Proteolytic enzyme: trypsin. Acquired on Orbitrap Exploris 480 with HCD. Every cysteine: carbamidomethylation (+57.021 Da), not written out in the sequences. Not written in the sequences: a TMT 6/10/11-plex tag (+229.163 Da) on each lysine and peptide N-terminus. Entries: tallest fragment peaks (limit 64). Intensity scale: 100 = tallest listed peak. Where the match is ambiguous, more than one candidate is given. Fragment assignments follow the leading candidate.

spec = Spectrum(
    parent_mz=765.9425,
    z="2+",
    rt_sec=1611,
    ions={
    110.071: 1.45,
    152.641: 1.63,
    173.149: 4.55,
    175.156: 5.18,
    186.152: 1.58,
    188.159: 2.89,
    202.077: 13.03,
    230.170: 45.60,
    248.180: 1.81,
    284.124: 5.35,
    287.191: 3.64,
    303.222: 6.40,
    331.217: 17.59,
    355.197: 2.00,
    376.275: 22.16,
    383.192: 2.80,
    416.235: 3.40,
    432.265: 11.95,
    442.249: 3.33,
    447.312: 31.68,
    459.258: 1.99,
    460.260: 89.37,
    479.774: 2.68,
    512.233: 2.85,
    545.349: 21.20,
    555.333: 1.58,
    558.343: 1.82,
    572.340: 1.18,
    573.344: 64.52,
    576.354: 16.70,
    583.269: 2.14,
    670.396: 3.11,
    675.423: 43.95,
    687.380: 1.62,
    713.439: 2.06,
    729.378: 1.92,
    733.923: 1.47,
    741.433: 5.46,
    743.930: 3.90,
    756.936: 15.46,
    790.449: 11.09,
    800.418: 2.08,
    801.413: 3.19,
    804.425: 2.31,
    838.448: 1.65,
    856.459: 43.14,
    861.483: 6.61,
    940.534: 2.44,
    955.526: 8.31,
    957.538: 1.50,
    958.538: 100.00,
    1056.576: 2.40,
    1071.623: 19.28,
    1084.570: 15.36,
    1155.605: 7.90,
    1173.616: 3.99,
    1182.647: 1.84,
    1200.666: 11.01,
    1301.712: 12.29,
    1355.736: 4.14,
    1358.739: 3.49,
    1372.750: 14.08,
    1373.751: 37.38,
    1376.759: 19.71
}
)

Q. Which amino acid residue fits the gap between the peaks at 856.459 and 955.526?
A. Taking the difference yields 99.067, in agreement with valine (V), residue mass 99.068.

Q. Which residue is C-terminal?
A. K, that is, lysine.

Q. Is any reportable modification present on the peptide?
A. None.

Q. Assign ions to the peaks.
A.
y1: 376.275
y2: 447.312
y3: 576.354
y4: 675.423
y5: 790.449
y6: 861.483
y7: 958.538
y7++: 479.774
y8: 1071.623
y9: 1200.666
b1: 331.217
b2: 460.260
b3: 573.344
b4: 670.396
b5: 741.433
b6: 856.459
b7: 955.526
b8: 1084.570
b9: 1155.605
y3-H2O: 558.343
y7-H2O: 940.534
y9-H2O: 1182.647
b2-H2O: 442.249
b3-H2O: 555.333
b6-H2O: 838.448
a1: 303.222
a2: 432.265
a3: 545.349
a5: 713.439
a8: 1056.576
precursor-H2O++: 756.936
internal-PAD: 284.124
internal-PADV: 383.192
internal-PADVE: 512.233
internal-PADVEA: 583.269
whole tag: 230.170

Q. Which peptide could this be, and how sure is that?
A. TELPADVEAK
Assignment confidence: firm
Other contenders: none close

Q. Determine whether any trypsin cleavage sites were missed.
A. None present.

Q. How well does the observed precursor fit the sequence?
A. m/z (calc) = 765.9426; error = -0.1 ppm.

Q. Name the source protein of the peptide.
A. MvdD family ATP-grasp ribosomal peptide maturase (EG352_09110, A0A1Z3W355, Chryseobacterium indologenes), residues 256 to 265; the same sequence is also encoded elsewhere (other genes: 1).

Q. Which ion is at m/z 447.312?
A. m/z 447.312, ion y2, the last 2 residues (AK), charge 1+.